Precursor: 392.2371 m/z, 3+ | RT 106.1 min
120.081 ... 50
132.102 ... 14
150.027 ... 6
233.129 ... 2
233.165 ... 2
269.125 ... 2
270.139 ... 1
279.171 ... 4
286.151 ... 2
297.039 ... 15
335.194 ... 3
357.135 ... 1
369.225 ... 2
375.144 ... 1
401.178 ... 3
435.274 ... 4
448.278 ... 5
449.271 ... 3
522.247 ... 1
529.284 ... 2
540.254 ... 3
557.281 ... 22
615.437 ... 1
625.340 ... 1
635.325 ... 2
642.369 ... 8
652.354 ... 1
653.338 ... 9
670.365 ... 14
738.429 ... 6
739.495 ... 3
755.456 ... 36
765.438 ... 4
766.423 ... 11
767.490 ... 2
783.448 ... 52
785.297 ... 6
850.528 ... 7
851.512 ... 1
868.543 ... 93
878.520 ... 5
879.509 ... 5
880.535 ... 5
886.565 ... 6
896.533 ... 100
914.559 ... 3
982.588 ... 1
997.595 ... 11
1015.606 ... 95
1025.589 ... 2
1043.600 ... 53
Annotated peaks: 132.102: y1 +L, 279.171: y2 +F, 286.151: b2 +ER, 401.178: b3 +D, 557.281: b4 +R, 670.365: b5 +L, 783.448: b6 +I, 896.533: b7 +L, 1043.600: b8 +F, 269.125: b2-NH3, 540.254: b4-NH3, 270.139: b4-H2O 2+, 652.354: b5-H2O, 653.338: b5-NH3, 765.438: b6-H2O, 766.423: b6-NH3, 878.520: b7-H2O, 879.509: b7-NH3, 1025.589: b8-H2O, 529.284: a4, 642.369: a5, 755.456: a6, 868.543: a7, 1015.606: a8, 120.081: imm(F)
Leading candidate: ERDRLILFL (very high)
Modified residues: none; Theoretical neutral mass: 1173.6870 Da; Precursor error: +2.1 ppm; Intensity explained: 85%; Bond coverage: 7 of 8; Species: Homo sapiens; Order not shown by the fragments: E1-R2

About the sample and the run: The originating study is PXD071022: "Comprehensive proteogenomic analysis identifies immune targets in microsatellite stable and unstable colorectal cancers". The sample was prepared from Homo sapiens. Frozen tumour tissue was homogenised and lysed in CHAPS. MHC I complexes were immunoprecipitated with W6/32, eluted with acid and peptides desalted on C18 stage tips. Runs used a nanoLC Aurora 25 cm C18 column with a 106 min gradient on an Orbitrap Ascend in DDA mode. Experimental condition: material: primary tumor tissue (colon); clinical group: colorectal adenocarcinoma; extract: HLA class I peptides (W6/32 immunoprecipitation). These peptides were analyzed without prior protease digestion. Source instrument: Orbitrap Ascend.